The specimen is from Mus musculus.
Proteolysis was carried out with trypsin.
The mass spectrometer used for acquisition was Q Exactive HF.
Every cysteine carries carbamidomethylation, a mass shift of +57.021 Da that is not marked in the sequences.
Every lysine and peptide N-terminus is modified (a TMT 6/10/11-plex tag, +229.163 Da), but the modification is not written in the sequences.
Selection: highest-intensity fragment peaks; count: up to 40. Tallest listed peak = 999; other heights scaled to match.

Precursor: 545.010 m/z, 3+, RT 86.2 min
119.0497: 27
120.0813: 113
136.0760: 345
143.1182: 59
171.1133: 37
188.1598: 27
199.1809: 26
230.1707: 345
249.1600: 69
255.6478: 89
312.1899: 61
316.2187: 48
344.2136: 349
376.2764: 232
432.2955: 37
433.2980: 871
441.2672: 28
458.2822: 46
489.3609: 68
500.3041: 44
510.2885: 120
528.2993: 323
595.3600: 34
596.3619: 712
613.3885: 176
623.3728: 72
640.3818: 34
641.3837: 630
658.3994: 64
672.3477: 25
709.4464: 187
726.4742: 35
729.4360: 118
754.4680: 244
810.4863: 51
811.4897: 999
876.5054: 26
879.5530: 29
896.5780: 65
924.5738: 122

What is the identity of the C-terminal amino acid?
Lysine [K].

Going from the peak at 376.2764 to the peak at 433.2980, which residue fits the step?
The step is 57.0216; glycine (G) has residue mass 57.0215 and matches it.

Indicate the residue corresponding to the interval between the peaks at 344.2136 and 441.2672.
They sit 97.0536 apart, and that matches proline (P) (residue mass 97.0528).

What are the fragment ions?
376.2764	y1+
433.2980	y2+
596.3619	y3+
709.4464	y4+
879.5530	y6+
344.2136	b1+
441.2672	b2+
528.2993	b3+
641.3837	b4+
754.4680	b5+
811.4897	b6+
924.5738	b7+
510.2885	b3-H2O+
623.3728	b4-H2O+
316.2187	a1+
500.3041	a3+
613.3885	a4+
726.4742	a5+
896.5780	a7+
143.1182	internal LG-CO
171.1133	internal LG
136.0760	imm. Y
230.1707	intact tag

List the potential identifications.
* NPSLLGILYGK, probability 0.99

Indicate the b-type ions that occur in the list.
b1, b2, b3, b4, b5, b6 and b7.

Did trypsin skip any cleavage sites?
No site was missed.

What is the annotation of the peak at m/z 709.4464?
At m/z 709.4464: y4+, corresponding to the last 4 residues (LYGK), charge 1+.

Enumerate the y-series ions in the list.
y1, y2, y3, y4 and y6.